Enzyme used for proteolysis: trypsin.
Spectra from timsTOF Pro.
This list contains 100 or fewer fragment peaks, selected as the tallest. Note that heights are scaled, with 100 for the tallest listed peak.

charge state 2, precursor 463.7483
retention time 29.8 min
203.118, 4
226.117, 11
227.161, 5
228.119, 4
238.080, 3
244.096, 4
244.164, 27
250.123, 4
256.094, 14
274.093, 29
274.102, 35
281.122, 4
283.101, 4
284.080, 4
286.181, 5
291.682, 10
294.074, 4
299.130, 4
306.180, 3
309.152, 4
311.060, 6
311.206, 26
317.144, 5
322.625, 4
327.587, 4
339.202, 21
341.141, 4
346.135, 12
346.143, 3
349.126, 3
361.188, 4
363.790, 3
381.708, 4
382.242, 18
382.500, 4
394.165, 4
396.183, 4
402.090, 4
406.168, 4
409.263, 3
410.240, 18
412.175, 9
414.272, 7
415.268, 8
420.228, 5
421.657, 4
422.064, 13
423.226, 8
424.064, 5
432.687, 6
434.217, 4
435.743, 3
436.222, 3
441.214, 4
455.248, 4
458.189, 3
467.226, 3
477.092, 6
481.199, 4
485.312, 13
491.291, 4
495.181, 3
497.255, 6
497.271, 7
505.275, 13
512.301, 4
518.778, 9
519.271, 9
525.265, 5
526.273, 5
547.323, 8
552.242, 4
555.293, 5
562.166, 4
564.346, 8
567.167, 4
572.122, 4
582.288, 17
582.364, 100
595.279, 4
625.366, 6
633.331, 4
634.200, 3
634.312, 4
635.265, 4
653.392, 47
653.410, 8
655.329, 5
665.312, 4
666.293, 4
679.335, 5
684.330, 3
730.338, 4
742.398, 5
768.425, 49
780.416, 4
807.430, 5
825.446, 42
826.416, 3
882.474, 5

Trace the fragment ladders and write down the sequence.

With m/z 463.7483 and charge 2+, the precursor has a neutral mass of 925.482 Da.

Starting from water plus a proton (19.018), the y series reads from the C-terminus:
y2 244.164: +225.146 = perhaps K + P (order unknown)
y4 414.272: +170.108 = perhaps A + V, or G + L/I (order unknown)
y5 485.312: +71.040 = A
y6 582.364: +97.052 = P
y7 653.392: +71.028 = A
y8 768.425: +115.033 = D
y9 825.446: +57.021 = G
MH+ - last y ion: 101.04 = T

So far the sequence reads TGDAPA[170.108][225.146], with masses in place of the unread parts.

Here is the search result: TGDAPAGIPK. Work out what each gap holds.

GI accounts for the 170.108 gap (calc. 170.106).
PK accounts for the 225.146 gap (calc. 225.148).
Calculated mass 925.487 Da; observed 925.482 Da.

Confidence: firm, 99%
Matched peaks: 582.364 -> y6, 768.425 -> y8, 653.392 -> y7, 825.446 -> y9, 274.102 -> b3, 244.164 -> y2, 339.202 -> int(PAGI), 256.094 -> b3-H2O, 485.312 -> y5, 226.117 -> int(PAG), 291.682 -> y6++, 414.272 -> y4, 807.430 -> y9-H2O, 552.242 -> b7-H2O, 665.312 -> b8-H2O